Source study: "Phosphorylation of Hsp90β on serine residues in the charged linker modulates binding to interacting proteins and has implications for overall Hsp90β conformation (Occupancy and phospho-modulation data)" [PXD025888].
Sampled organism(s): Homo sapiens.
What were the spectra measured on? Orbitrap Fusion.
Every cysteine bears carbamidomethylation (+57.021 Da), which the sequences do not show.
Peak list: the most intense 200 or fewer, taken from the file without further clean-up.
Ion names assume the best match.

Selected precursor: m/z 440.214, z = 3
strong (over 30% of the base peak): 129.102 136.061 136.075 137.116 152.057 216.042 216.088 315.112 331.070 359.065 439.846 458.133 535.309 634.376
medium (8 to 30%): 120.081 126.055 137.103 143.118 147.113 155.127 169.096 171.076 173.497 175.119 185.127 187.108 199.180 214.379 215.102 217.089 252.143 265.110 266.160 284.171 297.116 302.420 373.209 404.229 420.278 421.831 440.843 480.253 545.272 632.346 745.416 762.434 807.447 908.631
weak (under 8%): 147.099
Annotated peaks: 155.127 y(1) +K[Label:13C(6)15N(2)], 284.171 y(2) +E, 420.278 y(3) +K[Label:13C(6)15N(2)], 535.309 y(4) +D, 634.376 y(5) +V, 762.434 y(6) +Q, 215.102 b(2) +VD, 458.133 b(3) +Y[Phospho], 137.116 y(1)-H2O, 266.160 y(2)-H2O, 745.416 y(6)-NH3, 373.209 y(6)-NH3++, 187.108 a(2), 480.253 internal VDK[Label:13C(6)15N(2)]E, 136.075 imm. Y, 216.042 imm. Y(ph)
Best hit: VDY[Phospho]VQVDK[Label:13C(6)15N(2)]EK[Label:13C(6)15N(2)]
Est. probability: 0.99
Theoretical neutral mass: 1317.6188 Da | Explained intensity: 35% | Cleavages seen: 8 of 9 | Source protein: GRB2-associated-binding protein 2 (GAB2, Q9UQC2) | Protein positions: 641-650 | Neutral mass: 1317.620 Da | Residues the ladder does not order: V1-D2